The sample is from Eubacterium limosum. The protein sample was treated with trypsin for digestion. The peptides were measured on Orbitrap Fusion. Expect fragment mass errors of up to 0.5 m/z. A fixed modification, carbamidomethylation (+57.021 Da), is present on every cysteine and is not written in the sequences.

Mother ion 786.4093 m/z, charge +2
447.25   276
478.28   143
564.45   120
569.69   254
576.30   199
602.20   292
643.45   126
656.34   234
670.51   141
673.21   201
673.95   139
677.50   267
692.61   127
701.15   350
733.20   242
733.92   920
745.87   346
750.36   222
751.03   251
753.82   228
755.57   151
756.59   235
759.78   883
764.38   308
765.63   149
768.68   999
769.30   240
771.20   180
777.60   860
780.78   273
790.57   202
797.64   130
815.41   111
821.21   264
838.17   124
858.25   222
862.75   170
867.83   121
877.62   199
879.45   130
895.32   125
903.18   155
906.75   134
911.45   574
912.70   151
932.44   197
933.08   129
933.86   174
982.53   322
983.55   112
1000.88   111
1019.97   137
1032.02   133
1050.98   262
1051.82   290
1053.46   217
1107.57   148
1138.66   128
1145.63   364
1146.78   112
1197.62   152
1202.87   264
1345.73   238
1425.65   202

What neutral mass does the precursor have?
Subtract 1.00728 from the m/z and multiply the result by 2: 1570.804 Da.

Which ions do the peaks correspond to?
mz,ion
447.25,y3
576.30,y4
677.50,y5
764.38,y6
911.45,y7
982.53,y8
1145.63,y9
1345.73,y11
1425.65,b12
643.45,b6-H2O
790.57,b7-H2O
877.62,b8-H2O
1107.57,b10-H2O
777.60,precursor-H2O++
983.55,y8 13C
1146.78,y9 13C

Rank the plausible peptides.
ILTVYAFSTENWK
Probability correct: 99%

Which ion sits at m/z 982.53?
The peak at m/z 982.53 belongs to y8, i.e. the last 8 residues (AFSTENWK), charge 1+.

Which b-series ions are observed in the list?
b12.